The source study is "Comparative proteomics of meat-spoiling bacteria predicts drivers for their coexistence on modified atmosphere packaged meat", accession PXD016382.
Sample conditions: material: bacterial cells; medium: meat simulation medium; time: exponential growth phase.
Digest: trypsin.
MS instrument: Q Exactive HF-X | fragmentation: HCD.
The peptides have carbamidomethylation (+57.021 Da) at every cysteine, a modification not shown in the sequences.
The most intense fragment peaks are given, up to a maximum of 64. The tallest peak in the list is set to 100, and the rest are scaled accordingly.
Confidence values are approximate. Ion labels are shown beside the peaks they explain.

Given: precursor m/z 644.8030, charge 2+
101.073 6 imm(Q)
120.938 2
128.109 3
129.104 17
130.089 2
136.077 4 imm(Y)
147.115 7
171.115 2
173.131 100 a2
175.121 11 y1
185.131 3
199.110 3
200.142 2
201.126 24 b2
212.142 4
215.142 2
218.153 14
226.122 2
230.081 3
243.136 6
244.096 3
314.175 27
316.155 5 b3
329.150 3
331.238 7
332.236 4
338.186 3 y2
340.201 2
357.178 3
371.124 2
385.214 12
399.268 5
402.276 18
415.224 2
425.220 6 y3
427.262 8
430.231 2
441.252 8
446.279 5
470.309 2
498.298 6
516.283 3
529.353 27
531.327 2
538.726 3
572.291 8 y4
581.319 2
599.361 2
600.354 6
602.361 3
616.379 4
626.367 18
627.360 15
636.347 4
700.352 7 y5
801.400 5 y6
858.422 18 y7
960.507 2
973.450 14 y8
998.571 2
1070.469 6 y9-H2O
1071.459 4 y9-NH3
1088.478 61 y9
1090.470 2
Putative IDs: {"TVDDGTQFSYR": "99%"}
Calculated mass: 1287.5731 Da; Intensity explained: 49%; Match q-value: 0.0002; Measured neutral mass: 1287.591 Da; Residues the ladder does not order: T1-V2